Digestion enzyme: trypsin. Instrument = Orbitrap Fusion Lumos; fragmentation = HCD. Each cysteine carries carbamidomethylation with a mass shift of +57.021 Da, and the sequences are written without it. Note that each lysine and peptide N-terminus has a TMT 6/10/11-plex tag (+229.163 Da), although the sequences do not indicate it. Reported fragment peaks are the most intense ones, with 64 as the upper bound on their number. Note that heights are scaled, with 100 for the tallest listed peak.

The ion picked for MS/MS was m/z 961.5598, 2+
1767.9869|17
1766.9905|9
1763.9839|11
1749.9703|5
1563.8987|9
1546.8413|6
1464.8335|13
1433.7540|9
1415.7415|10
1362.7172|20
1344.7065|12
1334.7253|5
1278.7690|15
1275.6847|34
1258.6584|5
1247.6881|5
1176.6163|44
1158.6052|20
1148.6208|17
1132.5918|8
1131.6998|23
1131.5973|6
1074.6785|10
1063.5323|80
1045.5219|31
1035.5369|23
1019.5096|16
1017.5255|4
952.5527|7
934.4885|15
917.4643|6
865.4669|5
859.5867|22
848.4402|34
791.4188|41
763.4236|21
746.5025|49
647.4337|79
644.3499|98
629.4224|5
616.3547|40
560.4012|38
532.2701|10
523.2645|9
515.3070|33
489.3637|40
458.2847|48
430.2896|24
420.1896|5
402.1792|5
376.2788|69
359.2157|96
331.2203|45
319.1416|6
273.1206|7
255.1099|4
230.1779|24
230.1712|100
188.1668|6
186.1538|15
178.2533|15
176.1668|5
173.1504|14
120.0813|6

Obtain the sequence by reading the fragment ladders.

A neutral mass of 1921.105 Da follows from the precursor at m/z 961.5598 with charge 2+.

From a start of water plus a proton (19.018), the y ions read from the C-terminal end:
y1 376.2788: +357.2610 = K(+229.16)
y2 489.3637: +113.0849 = L/I
y3 560.4012: +71.0375 = A
y4 647.4337: +87.0325 = S
y5 746.5025: +99.0688 = V
y6 859.5867: +113.0842 = L/I
y8 1074.6785: +215.0918 = perhaps N + T, or Q + S (order unknown)
y9 1131.6998: +57.0213 = G
y10 1278.7690: +147.0692 = F
y ion 1464.8335: +186.0645 = perhaps W, or A + D, or E + G (order unknown)
y ion 1563.8987: +99.0652 = V
Delta mass, final y ion to intact peptide (MH+): 358.21 = E with the terminal +229.16

For the b series, read from the N-terminus and start from a proton (1.007):
b1 359.2157: +358.2084 = E with the terminal +229.16
b2 458.2847: +99.0690 = V
b3 515.3070: +57.0223 = G
b4 644.3499: +129.0429 = E
b5 791.4188: +147.0689 = F
b6 848.4402: +57.0214 = G
b8 1063.5323: +215.0921 = perhaps N + T, or Q + S (order unknown)
b9 1176.6163: +113.0840 = L/I
b10 1275.6847: +99.0684 = V
b11 1362.7172: +87.0325 = S
b12 1433.7540: +71.0368 = A
b13 1546.8413: +113.0873 = L/I
MH+ - H2O - last b ion: 357.26 = K(+229.16)

Together the steps give EVGEFG[215.0921 Da]LVSALK, with each open stretch written as its mass. L = Leu or Ile.

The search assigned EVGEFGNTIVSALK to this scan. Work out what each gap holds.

NT weighs 215.091, for the gap of 215.0921.
The peptide's calculated mass is 1921.093 Da.

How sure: 0.99
Marked peaks:
* 376.2788 = y1
* 489.3637 = y2
* 560.4012 = y3
* 647.4337 = y4
* 746.5025 = y5
* 859.5867 = y6
* 1074.6785 = y8
* 1131.6998 = y9
* 1278.7690 = y10
* 1464.8335 = y12
* 1563.8987 = y13
* 359.2157 = b1
* 458.2847 = b2
* 515.3070 = b3
* 644.3499 = b4
* 791.4188 = b5
* 848.4402 = b6
* 1063.5323 = b8
* 1176.6163 = b9
* 1275.6847 = b10
* 1362.7172 = b11
* 1433.7540 = b12
* 1546.8413 = b13
* 629.4224 = y4-H2O
* 1045.5219 = b8-H2O
* 1158.6052 = b9-H2O
* 1258.6584 = b10-NH3
* 1344.7065 = b11-H2O
* 1415.7415 = b12-H2O
* 331.2203 = a1
* 430.2896 = a2
* 616.3547 = a4
* 763.4236 = a5
* 1035.5369 = a8
* 1148.6208 = a9
* 1247.6881 = a10
* 1334.7253 = a11
* 952.5527 = precursor-H2O^2+
* 255.1099 = int(GNT-H2O)
* 273.1206 = int(GNT)
* 319.1416 = int(FGN)
* 420.1896 = int(FGNT)
* 120.0813 = immonium F
* 230.1712 = cleaved tag